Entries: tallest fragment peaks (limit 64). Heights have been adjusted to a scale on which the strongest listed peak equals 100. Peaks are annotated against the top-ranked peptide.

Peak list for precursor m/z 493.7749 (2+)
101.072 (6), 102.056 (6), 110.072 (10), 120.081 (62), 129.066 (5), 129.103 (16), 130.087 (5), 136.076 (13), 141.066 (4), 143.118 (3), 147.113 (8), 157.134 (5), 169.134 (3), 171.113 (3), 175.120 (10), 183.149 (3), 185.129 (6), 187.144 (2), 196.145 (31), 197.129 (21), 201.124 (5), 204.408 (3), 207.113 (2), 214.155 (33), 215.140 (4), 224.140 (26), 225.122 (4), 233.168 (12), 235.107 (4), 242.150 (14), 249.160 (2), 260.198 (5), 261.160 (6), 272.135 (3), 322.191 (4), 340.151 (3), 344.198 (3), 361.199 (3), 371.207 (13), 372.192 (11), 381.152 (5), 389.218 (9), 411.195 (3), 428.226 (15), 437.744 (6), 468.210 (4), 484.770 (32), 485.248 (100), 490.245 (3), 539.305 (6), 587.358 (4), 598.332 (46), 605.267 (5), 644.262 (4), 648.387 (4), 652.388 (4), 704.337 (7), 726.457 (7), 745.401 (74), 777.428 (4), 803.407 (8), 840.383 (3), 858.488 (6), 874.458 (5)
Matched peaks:
175.120 → y1+ +R
272.135 → y2+ +D[-18.0106]
371.207 → y3+ +V
428.226 → y4+ +G
485.248 → y5+ +G
598.332 → y6+ +L
745.401 → y7+ +F
858.488 → y8+ +L
242.150 → b2+ +QL
389.218 → b3+ +F
411.195 → y4-NH3+
224.140 → b2-H2O+
225.122 → b2-NH3+
372.192 → b3-NH3+
101.072 → a1+
214.155 → a2+
484.770 → parent-H2O++
143.118 → int LG-CO
171.113 → int LG
261.160 → int LF
120.081 → immonium F
Putative peptide: QLFLGGVD[-18.0106]R 90%
Molecular formula: C45H71N13O12; Monoisotopic mass: 985.5345 Da; Error: +0.7 ppm; Matched intensity: 64%; Cleavages seen: 8 of 8; Protein's organism: Homo sapiens

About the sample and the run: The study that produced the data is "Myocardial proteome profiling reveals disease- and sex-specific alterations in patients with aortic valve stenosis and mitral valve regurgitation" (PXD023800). This sample is of Homo sapiens origin. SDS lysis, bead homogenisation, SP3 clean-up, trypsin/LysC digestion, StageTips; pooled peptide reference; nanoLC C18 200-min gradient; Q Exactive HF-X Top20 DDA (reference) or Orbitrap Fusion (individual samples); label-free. Sample details: run type: pooled QC; method: Q Exactive HF-X, label-free data-dependent acquisition, unfractionated. Digestion: trypsin. MS2 fragmentation method: HCD.